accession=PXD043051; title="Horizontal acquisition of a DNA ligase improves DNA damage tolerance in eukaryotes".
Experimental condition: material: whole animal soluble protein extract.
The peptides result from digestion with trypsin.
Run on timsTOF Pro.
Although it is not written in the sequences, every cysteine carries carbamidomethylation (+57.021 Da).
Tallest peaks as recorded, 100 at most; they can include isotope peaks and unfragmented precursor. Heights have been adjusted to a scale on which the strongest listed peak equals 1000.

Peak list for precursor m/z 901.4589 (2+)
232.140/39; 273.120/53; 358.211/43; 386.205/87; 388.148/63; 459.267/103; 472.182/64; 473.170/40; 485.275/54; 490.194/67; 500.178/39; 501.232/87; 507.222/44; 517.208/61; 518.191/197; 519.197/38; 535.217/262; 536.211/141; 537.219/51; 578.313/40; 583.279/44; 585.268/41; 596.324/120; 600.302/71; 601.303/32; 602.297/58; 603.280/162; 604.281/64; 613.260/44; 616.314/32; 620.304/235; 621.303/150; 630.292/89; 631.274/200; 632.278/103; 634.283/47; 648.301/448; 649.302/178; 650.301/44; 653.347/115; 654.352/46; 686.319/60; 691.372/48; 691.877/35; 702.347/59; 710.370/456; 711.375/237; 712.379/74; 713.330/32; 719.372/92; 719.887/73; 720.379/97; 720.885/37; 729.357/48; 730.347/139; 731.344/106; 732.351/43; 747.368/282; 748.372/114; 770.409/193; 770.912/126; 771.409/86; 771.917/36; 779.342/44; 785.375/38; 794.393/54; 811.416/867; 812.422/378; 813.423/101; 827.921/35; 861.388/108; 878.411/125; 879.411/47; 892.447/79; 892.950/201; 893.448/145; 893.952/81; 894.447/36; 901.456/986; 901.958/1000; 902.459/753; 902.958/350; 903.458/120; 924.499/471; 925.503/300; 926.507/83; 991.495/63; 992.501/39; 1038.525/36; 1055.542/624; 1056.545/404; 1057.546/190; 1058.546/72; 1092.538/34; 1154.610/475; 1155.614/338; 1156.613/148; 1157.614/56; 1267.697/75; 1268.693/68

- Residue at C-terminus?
  R, arginine.

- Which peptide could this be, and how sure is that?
  FDTGNIVMITGGHNLGR (99%)

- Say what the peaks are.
  232.14  y2
273.12  int. TGN
386.21  int. TGNI
388.15  int. DTGN
459.27  y4
507.22  a5
517.21  b5-H2O
518.19  b5-NH3
519.20  b5-NH3 M+1
535.22  b5
596.32  y5
620.30  a6
621.30  a6 M+1
630.29  b6-H2O
631.27  b6-NH3
632.28  b6-NH3 M+1
648.30  b6
649.30  b6 M+1
650.30  b6 M+2
653.35  y6
654.35  y6 M+1
691.37  y13 2+
691.88  y13 2+ M+1
710.37  y7
711.38  y7 M+1
712.38  y7 M+2
719.37  a7
719.89  y14 2+
729.36  b14 2+
730.35  b7-NH3
731.34  b7-NH3 M+1
732.35  b7-NH3 M+2
747.37  b7
748.37  b7 M+1
770.41  y15 2+
770.91  y15 2+ M+1
771.41  y15 2+ M+2
771.92  y15 2+ M+3
794.39  y8-NH3
811.42  y8
812.42  y8 M+1
813.42  y8 M+2
827.92  y16 2+
861.39  b8-NH3
878.41  b8
879.41  b8 M+1
892.45  parent-H2O 2+
892.95  parent-NH3 2+
893.45  parent-NH3 2+ M+1
893.95  parent-NH3 2+ M+2
894.45  parent-NH3 2+ M+3
901.46  parent 2+
901.96  parent 2+ M+1
902.46  parent 2+ M+2
902.96  parent 2+ M+3
924.50  y9
925.50  y9 M+1
926.51  y9 M+2
991.50  b9
992.50  b9 M+1
1038.53  y10-NH3
1055.54  y10
1056.55  y10 M+1
1057.55  y10 M+2
1058.55  y10 M+3
1092.54  b10
1154.61  y11
1155.61  y11 M+1
1156.61  y11 M+2
1157.61  y11 M+3
1267.70  y12
1268.69  y12 M+1

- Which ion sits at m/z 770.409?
  m/z: 770.409 | Ion: y15 2+ | Description: the last 15 residues (TGNIVMITGGHNLGR), charge 2+

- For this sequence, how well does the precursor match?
  Theory gives m/z 901.4543; the error is then +5.1 ppm.

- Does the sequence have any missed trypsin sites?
  No missed sites.